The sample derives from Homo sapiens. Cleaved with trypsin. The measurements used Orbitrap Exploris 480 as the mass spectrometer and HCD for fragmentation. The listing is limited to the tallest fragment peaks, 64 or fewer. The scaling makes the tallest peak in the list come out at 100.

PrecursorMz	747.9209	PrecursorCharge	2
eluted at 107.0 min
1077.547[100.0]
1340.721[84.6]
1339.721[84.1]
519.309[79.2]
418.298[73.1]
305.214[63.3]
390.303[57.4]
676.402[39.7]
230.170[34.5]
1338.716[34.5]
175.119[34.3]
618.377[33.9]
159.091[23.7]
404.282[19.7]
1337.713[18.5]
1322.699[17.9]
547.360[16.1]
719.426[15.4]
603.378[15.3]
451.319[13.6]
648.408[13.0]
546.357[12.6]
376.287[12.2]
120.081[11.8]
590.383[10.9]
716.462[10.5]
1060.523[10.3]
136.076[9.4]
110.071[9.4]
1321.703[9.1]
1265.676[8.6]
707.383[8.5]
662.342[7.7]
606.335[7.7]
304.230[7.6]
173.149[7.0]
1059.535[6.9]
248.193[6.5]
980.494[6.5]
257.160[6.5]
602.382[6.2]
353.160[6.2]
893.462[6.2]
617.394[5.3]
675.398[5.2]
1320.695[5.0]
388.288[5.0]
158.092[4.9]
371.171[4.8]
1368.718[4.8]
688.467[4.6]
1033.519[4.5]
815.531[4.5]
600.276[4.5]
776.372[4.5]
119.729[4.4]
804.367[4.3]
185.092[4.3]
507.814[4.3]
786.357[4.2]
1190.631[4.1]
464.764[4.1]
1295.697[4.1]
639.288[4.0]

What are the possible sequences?
[TMTpro]-IPSWTGAGFVR
Probability correct: 0.99
Runners-up: none

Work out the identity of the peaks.
175.119 y1 +R
606.335 y6
707.383 y7 +T
893.462 y8 +W
980.494 y9 +S
1077.547 y10 +P
418.298 b1 +[TMTpro]-I
602.382 b3 +PS
158.092 y1-NH3
257.160 y2-NH3
1059.535 y10-H2O
1060.523 y10-NH3
390.303 a1
353.160 PSW-H2O internal
371.171 PSW internal
600.276 PSWTGA internal
120.081 immonium F
159.091 immonium W
305.214 tag ion

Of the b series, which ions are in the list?
b1 and b3.

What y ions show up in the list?
y1, y6, y7, y8, y9 and y10.